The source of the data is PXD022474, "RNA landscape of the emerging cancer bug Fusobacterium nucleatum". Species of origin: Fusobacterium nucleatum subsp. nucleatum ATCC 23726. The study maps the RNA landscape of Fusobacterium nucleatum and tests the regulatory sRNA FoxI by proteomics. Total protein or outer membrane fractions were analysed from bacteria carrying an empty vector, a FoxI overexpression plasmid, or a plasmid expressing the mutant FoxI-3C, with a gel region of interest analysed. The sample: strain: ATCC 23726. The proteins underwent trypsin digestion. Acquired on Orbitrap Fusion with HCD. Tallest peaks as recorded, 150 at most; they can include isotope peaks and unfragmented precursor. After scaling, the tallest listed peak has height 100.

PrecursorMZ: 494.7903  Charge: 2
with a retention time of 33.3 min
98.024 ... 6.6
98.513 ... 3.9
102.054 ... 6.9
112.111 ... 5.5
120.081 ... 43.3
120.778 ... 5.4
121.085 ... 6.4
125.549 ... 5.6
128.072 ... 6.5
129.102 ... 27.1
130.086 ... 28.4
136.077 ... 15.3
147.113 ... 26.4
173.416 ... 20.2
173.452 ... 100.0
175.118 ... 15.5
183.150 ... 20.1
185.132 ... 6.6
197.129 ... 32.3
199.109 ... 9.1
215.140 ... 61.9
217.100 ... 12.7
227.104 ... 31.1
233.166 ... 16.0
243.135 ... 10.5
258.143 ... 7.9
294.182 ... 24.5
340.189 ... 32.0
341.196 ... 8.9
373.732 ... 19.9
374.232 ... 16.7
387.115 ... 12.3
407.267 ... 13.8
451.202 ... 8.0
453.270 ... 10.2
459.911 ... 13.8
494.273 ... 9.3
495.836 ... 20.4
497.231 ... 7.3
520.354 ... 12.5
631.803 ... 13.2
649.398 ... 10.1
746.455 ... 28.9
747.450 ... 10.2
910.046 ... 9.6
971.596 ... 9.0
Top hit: ELPEILFK, 0.99
Mods: none | Calculated mass: 987.5641 Da | Error: +2.0 ppm | Backbone bonds with an ion: 6 of 7 | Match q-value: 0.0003 | Species: Fusobacterium nucleatum | Observed mass: 987.566 Da
Peak identities: 102.054 (a_1), 120.081 (imm(F)), 121.085 (imm(F) iso1), 129.102 (y_1-H2O), 130.086 (y_1-NH3), 147.113 (y_1), 199.109 (int PE-CO), 215.140 (a_2), 227.104 (int PE), 243.135 (b_2), 294.182 (y_2), 340.189 (b_3), 373.732 (y_6²⁺), 374.232 (y_6²⁺ iso1), 407.267 (y_3), 453.270 (int LPEI), 520.354 (y_4), 649.398 (y_5), 746.455 (y_6)